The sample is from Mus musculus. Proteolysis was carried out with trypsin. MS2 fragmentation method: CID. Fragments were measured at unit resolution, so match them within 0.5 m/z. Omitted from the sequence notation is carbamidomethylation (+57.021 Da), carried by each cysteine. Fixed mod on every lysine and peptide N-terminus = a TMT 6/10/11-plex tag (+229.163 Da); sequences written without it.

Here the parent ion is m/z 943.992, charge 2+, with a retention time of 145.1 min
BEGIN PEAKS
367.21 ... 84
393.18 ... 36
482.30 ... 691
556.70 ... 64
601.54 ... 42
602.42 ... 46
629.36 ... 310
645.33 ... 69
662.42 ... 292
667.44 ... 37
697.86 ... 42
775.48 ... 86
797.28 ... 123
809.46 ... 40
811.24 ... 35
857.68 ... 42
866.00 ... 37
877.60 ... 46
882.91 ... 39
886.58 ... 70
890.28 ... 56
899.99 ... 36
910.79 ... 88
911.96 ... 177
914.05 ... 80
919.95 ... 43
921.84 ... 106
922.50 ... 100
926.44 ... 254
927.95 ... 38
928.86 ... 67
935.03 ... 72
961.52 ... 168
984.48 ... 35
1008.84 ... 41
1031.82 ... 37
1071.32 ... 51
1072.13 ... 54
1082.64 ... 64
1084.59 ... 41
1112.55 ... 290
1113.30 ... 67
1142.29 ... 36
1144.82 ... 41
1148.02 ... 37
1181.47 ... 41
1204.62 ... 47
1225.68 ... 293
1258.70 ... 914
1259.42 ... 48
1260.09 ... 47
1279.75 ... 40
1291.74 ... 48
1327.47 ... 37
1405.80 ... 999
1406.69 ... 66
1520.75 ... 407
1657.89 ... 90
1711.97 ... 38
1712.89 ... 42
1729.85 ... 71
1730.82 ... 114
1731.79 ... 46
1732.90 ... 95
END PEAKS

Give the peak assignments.
1405.80 -> y12 | 1258.70 -> y11 | 482.30 -> b2 | 1520.75 -> y13 | 629.36 -> b3 | 1225.68 -> b8 | 662.42 -> y6 | 1112.55 -> b7 | 926.44 -> b6 | 961.52 -> y8 | 797.28 -> b5 | 775.48 -> y7 | 367.21 -> b1 | 935.03 -> precursor-H2O++ | 645.33 -> y6-NH3 | 1406.69 -> y12 13C | 1712.89 -> b13 | 1084.59 -> a7 | 393.18 -> y3

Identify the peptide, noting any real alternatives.
HDFPAEWIPATFAR
Match confidence: 0.99
Next best: none in contention

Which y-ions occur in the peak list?
y3, y6, y7, y8, y11, y12 and y13.

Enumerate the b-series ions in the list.
b1, b2, b3, b5, b6, b7, b8 and b13.

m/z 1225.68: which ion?
Peak at m/z 1225.68, assigned b8: the first 8 residues (HDFPAEWI), charge 1+.